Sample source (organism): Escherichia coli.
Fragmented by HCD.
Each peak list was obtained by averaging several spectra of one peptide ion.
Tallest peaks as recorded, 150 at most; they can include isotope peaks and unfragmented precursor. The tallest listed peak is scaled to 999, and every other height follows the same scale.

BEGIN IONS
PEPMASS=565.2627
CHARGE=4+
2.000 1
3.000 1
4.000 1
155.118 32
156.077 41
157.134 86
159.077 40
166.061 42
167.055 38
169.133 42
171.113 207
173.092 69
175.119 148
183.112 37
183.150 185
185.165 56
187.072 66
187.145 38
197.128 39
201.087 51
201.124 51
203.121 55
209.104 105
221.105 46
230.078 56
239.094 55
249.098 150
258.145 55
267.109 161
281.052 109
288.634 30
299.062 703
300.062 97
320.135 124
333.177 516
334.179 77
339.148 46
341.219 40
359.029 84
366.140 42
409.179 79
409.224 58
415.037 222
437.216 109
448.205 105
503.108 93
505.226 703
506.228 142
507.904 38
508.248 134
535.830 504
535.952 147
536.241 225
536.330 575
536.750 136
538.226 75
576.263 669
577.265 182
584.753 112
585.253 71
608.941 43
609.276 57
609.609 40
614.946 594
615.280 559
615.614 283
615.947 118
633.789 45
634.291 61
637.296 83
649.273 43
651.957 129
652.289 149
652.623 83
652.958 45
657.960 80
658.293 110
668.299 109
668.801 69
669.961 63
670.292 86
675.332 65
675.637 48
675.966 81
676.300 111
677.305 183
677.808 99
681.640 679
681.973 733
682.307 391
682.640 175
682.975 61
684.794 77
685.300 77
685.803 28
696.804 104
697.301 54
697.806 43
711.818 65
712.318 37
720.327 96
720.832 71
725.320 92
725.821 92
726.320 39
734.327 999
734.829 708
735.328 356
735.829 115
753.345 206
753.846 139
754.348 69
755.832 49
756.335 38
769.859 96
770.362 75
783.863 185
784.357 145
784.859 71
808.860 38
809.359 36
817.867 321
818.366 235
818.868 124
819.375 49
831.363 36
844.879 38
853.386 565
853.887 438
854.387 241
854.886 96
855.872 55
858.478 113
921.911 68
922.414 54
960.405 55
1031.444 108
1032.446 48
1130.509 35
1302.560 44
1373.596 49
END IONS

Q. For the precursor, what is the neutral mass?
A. Multiplying (m/z − 1.00728) by 4 gives a neutral mass of 2257.022 Da.

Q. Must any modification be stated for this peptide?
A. Yep: carbamidomethylation on C8 and carbamidomethylation on C11.

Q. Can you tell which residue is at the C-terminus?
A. K, lysine.

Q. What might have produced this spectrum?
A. {"VAEHAEIC[Carbamidomethyl]GRC[Carbamidomethyl]VSNVAGDGEK": "very high, 99%"}

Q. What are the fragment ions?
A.
m/z 505.226: y5+
m/z 576.263: y6+
m/z 333.177: y3+
m/z 171.113: b2+
m/z 753.345: prec+++
m/z 577.265: y6+ M+1
m/z 506.228: y5+ M+1
m/z 508.248: b5+
m/z 437.216: b4+
m/z 448.205: y4+
m/z 720.327: y20+++
m/z 637.296: b6+
m/z 409.179: internal AEHA
m/z 334.179: y3+ M+1
m/z 675.332: y7+
m/z 409.224: a4+
m/z 230.078: internal GDG
m/z 258.145: y2-H2O+
m/z 288.634: y6++